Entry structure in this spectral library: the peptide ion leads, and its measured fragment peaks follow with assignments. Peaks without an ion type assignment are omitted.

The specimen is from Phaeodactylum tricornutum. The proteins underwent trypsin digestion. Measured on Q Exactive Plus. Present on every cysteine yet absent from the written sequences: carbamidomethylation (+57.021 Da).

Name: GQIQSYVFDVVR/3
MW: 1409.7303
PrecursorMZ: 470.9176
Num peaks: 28
101.071 9 Q immonium
120.081 100 F immonium
136.075 72 Y immonium
158.092 6 a2
169.060 14 b2-NH3
175.118 45 y1
186.087 41 b2
187.107 6 internal DV-CO
198.086 5 internal QS-H2O
215.101 6 internal DV
216.097 5 internal QS
223.107 11 internal SY-CO
235.106 6 internal FD-CO
242.149 12 internal QI
251.101 7 internal SY
257.160 15 y2-NH3
263.101 13 internal FD
274.186 15 y2
299.170 10 b3
311.170 5 internal IQS-H2O
329.182 5 internal IQS
362.169 9 internal VFD
373.254 60 y3
488.280 61 y4
514.263 6 b5
635.349 83 y5
734.417 18 y6
984.513 8 y8
Conf.: high

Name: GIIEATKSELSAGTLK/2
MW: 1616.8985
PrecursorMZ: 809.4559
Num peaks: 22
129.102 100 y1-H2O
130.086 28 y1-NH3
143.117 48 a2
147.112 45 y1
159.076 20 internal SA
171.112 31 b2
201.123 19 internal LS
230.113 27 internal AGT
243.131 26 internal IE
260.195 16 y2
284.195 36 b3
314.169 16 internal IEA
413.242 13 b4
576.331 21 y6
667.862 15 y13++
724.395 43 y14++
800.445 22 b8
905.490 47 y9
1033.586 30 y10
1134.639 35 y11
1205.659 42 y12
1334.715 20 y13
Conf.: high